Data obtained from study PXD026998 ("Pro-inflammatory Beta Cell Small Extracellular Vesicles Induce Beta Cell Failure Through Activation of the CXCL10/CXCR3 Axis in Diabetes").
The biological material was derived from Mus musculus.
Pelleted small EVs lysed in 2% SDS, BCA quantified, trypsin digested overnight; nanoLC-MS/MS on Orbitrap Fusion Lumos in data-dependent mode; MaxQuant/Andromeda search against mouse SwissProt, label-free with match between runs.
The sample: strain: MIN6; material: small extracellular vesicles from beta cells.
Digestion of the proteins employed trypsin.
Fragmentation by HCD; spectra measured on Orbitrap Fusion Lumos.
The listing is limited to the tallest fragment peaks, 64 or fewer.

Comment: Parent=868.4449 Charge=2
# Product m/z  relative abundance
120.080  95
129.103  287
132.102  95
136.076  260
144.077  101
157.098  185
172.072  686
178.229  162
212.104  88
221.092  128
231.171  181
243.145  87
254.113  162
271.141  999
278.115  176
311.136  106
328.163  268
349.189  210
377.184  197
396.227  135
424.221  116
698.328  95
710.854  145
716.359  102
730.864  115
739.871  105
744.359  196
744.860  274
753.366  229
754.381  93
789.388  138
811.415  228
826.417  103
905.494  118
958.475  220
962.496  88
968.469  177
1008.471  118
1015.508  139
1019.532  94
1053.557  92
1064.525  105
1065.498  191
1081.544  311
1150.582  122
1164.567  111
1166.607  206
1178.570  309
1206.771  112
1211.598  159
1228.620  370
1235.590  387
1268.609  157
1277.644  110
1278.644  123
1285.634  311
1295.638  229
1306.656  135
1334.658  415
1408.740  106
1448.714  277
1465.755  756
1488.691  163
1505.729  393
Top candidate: NGVGLEFNHLFGYGVL
ID confidence: high, 99%
Alternatives: -
Modified residues: none
Theoretical neutral mass: 1734.8730 Da
Mass error: +1.3 ppm
Protein: Neuroendocrine convertase 2 (Pcsk2, P21661)
Observed mass: 1734.875 Da
Cleavage: one end was not made by the enzyme
Residues the ladder does not order: none
Interpreted peaks: 120.080 -> imm. F | 129.103 -> internal GV-CO | 132.102 -> y1 | 136.076 -> imm. Y | 144.077 -> a2 | 157.098 -> internal GV | 172.072 -> b2 | 221.092 -> internal GY | 231.171 -> y2 | 243.145 -> a3 | 254.113 -> b3-NH3 | 271.141 -> b3 | 278.115 -> internal GYG | 311.136 -> b4-NH3 | 328.163 -> b4 | 377.184 -> internal GYGV | 424.221 -> b5-NH3 | 744.359 -> b14-H2O^2 | 744.860 -> b14-NH3^2 | 753.366 -> b14^2 | 811.415 -> y15^2 | 905.494 -> y8 | 968.469 -> b9 | 1019.532 -> y9 | 1053.557 -> a10 | 1064.525 -> b10-NH3 | 1081.544 -> b10 | 1166.607 -> y10 | 1211.598 -> b11-NH3 | 1228.620 -> b11 | 1268.609 -> b12-NH3 | 1277.644 -> y11-H2O | 1278.644 -> y11-H2O+i | 1285.634 -> b12 | 1295.638 -> y11 | 1408.740 -> y12 | 1448.714 -> b13 | 1465.755 -> y13 | 1488.691 -> b14-NH3 | 1505.729 -> b14